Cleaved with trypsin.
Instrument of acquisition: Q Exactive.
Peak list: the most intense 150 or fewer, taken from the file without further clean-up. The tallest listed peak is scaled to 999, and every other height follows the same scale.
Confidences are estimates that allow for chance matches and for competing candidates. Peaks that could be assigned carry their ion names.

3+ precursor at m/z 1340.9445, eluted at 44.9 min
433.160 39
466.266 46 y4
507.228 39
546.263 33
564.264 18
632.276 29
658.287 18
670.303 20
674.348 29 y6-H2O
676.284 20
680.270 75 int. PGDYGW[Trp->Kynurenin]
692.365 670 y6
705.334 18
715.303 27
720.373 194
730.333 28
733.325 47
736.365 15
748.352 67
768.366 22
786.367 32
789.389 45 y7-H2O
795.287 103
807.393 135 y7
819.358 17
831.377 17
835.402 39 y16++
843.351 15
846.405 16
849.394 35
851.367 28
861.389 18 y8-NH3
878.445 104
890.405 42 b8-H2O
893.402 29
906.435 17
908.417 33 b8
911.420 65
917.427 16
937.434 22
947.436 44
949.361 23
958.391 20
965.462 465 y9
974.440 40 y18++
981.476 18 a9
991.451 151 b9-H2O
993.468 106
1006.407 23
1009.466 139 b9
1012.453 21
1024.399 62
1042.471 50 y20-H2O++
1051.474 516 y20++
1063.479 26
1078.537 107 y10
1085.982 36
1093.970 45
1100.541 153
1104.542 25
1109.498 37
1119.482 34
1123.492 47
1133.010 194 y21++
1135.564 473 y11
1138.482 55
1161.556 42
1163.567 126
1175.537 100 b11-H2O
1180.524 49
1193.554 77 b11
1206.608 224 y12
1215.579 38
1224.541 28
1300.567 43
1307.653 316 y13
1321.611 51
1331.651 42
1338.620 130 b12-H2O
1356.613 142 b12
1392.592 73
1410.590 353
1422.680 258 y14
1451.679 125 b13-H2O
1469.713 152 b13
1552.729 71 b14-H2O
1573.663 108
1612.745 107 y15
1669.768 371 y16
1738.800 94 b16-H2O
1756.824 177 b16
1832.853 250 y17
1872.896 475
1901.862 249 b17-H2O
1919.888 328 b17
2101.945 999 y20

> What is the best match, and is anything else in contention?
YLGPFSENTPSYLTGEYPGDYGW[Trp->Kynurenin]DTAGLSADPETFAK [strong, 90%]